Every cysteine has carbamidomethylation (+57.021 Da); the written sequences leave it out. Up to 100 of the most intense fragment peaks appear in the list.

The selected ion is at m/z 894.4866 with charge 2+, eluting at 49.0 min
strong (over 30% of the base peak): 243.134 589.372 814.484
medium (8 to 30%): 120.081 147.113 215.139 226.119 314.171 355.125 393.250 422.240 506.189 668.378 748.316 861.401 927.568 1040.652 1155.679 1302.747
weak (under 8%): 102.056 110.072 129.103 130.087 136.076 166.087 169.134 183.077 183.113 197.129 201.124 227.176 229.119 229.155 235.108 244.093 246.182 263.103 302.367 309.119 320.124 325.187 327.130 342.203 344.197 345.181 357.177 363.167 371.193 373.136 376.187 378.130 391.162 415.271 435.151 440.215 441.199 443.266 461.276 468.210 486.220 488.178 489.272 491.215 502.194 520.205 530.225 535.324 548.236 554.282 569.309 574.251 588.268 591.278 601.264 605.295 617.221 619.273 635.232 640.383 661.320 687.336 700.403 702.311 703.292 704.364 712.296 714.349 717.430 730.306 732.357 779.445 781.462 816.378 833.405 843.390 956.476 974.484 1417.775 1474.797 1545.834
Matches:
* IEAGDFDLLPQPVFVK 0.99
PTMs: none
Chemical formula: C85H130N18O24
Calculated mass: 1786.9505 Da
Precursor mass error: +4.5 ppm
Share of listed intensity explained: 80%
Bond coverage: 13 of 15
Neutral mass: 1786.959 Da
Cleavage: one end was not made by the enzyme
Order not fixed by the main ion series: I1-E2, P12-V13
Fragment annotation: 102.056 immonium E; 120.081 immonium F; 129.103 y1-18; 130.087 y1-17; 147.113 y1; 169.134 int(PV-28); 197.129 int(PV); 201.124 int(DL-28); 215.139 a2; 226.119 int(PQ); 227.176 int(LL); 229.119 int(DL); 229.155 y2-17; 235.108 int(DF-28); 243.134 b2; 244.093 int(AGD); 246.182 y2; 263.103 int(DF); 314.171 b3; 320.124 int(GDF); 325.187 int(QPV); 342.203 int(DLL); 344.197 int(PVF); 371.193 b4; 373.136 int(EAGD); 376.187 int(FDL); 378.130 int(DFD); 391.162 int(AGDF); 393.250 y3; 422.240 int(PQPV); 435.151 int(GDFD); 443.266 int(PVFV); 468.210 b5-18; 486.220 b5; 489.272 int(FDLL); 491.215 int(DFDL); 569.309 int(PQPVF); 589.372 y5; 668.378 int(PQPVFV); 700.403 y6-17; 717.430 y6; 730.306 b7-18; 748.316 b7; 814.484 y7; 833.405 a8; 843.390 b8-18; 861.401 b8; 927.568 y8; 956.476 b9-18; 974.484 b9; 1040.652 y9; 1155.679 y10; 1302.747 y11; 1417.775 y12; 1474.797 y13; 1545.834 y14

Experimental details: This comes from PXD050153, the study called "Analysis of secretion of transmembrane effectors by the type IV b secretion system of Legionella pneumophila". The specimen is from Legionella pneumophila. Digested with trypsin. Peptides were fragmented with HCD and the spectra were recorded on Q Exactive.